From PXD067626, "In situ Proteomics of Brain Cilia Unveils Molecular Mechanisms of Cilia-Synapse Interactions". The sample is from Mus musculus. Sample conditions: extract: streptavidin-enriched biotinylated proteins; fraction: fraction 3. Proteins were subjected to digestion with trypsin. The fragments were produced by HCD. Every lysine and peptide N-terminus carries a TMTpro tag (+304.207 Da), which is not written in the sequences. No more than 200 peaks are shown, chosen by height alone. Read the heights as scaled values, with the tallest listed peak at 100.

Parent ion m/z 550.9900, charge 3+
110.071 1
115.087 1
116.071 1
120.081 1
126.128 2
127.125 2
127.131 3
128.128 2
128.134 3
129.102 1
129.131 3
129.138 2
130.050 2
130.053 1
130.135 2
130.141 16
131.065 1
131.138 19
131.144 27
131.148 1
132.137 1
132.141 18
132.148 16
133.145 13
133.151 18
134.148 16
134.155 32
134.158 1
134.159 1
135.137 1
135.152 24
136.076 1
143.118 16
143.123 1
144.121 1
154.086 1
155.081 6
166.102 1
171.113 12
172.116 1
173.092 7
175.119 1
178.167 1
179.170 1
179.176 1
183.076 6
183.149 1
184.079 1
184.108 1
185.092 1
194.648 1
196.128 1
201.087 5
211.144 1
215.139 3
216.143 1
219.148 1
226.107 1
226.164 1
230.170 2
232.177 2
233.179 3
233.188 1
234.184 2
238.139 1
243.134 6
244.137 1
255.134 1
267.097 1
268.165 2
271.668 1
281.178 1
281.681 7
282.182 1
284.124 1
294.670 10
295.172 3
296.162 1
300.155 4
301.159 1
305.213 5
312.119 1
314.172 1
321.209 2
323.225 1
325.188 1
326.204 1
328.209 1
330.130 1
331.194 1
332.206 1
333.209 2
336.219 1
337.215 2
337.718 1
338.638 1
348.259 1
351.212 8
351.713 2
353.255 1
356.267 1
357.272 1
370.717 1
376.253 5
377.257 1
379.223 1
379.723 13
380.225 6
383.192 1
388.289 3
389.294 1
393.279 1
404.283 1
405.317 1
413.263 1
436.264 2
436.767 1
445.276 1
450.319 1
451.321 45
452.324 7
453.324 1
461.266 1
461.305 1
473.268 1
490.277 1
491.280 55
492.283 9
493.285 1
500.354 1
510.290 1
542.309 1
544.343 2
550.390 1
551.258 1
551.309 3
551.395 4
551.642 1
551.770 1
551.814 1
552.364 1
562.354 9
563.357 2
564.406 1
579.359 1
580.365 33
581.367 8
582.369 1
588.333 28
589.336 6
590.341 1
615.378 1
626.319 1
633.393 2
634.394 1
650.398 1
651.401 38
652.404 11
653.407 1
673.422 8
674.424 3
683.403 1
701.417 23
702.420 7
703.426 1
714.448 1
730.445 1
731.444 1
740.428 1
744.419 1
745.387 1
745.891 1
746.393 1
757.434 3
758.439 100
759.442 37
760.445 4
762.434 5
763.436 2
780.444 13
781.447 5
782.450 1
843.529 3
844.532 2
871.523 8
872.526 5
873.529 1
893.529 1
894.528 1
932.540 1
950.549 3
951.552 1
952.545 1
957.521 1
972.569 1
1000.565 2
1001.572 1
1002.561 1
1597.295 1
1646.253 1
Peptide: ADPLGLEAEK
Estimated confidence: firm
Bond coverage: 9 of 9; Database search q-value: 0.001; Protein's organism: Mus musculus; Measured neutral mass: 1649.948 Da; Residues whose order the peaks leave open: none
Ions assigned:
ion	m/z
reporter	126.128
reporter	127.125
reporter	127.131
reporter	128.128
reporter	128.134
reporter	129.131
reporter	129.138
reporter	130.135
reporter	130.141
reporter	131.138
reporter	131.144
reporter	131.148
reporter	132.137
reporter	132.141
reporter	132.148
reporter	133.145
reporter	133.151
reporter	134.148
reporter	134.155
reporter	134.158
reporter	134.159
reporter	135.152
internal LG-CO	143.118
internal LG-CO 13C	144.121
internal LG	171.113
internal LG 13C	172.116
internal EA-CO	173.092
internal EA-H2O	183.076
internal PL-CO	183.149
internal EA-H2O 13C	184.079
internal EA	201.087
internal PL	211.144
internal LE-CO	215.139
internal LE-CO 13C	216.143
y1²⁺	226.164
internal LE	243.134
internal LE 13C	244.137
internal PLG	268.165
y2-H2O²⁺	281.681
y2-H2O²⁺ 13C	282.182
internal LEA-H2O	296.162
internal GLE	300.155
internal GLE 13C	301.159
cleaved tag	305.213
internal EAE-H2O	312.119
internal LEA	314.172
y3²⁺	326.204
internal EAE	330.130
a1	348.259
b1	376.253
b1 13C	377.257
internal DPLG	383.192
y1	451.321
y1 13C	452.324
y1 13C2	453.324
b2-H2O	473.268
b2	491.280
b2 13C	492.283
b2 13C2	493.285
internal PLGLE	510.290
y2-H2O	562.354
y2-H2O 13C	563.357
y2	580.365
y2 13C	581.367
y2 13C2	582.369
b3	588.333
b3 13C	589.336
b3 13C2	590.341
y3-H2O	633.393
y3-H2O 13C	634.394
y3	651.401
y3 13C	652.404
y3 13C2	653.407
a4	673.422
a4 13C	674.424
b4-H2O	683.403
b4	701.417
b4 13C	702.420
b4 13C2	703.426
a5	730.445
a5 13C	731.444
b5-H2O	740.428
b5	758.439
b5 13C	759.442
b5 13C2	760.445
y4-H2O	762.434
y4-H2O 13C	763.436
y4	780.444
y4 13C	781.447
y4 13C2	782.450
a6	843.529
a6 13C	844.532
b6	871.523
b6 13C	872.526
b6 13C2	873.529
y5	893.529
y5 13C	894.528
y6-H2O	932.540
y6	950.549
y6 13C	951.552
a7	972.569
b7	1000.565
b7 13C	1001.572